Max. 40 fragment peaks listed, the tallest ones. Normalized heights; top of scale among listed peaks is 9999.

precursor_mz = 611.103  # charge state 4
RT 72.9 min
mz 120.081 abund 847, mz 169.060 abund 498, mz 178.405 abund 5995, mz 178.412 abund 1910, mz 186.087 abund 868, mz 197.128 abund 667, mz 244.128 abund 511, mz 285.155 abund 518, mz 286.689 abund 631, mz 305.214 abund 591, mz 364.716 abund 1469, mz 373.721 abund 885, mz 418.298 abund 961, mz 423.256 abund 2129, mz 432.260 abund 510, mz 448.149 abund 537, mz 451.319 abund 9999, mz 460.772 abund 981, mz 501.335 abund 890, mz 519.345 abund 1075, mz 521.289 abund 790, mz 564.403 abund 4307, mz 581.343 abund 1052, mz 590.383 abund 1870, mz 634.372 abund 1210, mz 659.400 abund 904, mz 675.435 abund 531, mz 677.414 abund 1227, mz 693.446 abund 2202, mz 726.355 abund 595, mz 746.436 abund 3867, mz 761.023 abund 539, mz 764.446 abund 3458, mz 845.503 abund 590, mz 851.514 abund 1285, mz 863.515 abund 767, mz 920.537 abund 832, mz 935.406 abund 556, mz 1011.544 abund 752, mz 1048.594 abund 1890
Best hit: [TMTpro]-LTASSVGQIVGLC[Carbamidomethyl]SAEIK[TMTpro], 99%
PTMs: a TMTpro tag on the N-terminus, carbamidomethylation on C13 and a TMTpro tag on K18
Matched intensity: 66%
Bonds covered: 13 of 17
Protein: Coiled-coil domain-containing protein 93 (CCDC93, Q567U6)
Protein positions: 270-287
Species: Homo sapiens
Precursor neutral mass: 2440.383 Da
Stretches of unproven order: I9-L12, S14-A15
Marked peaks: int(GQ) = 186.09, int(SVG) = 244.13, int(VGQ) = 285.16, tag ion = 305.21, b1 = 418.30, int(C[Carbamidomethyl]SAE) = 448.15, y1 = 451.32, b2-H2O = 501.34, b2 = 519.35, y2 = 564.40, b3 = 590.38, b4-H2O = 659.40, y3-H2O = 675.44, b4 = 677.41, y3 = 693.45, b5-H2O = 746.44, b5 = 764.45, b6-H2O = 845.50, y5 = 851.51, b6 = 863.52, b7 = 920.54, y6 = 1011.54, b8 = 1048.59

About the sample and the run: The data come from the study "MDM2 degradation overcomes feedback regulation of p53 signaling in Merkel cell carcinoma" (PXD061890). The sample originates from Homo sapiens. Digestion protease: trypsin. Instrument and fragmentation method: Orbitrap Fusion Lumos, HCD.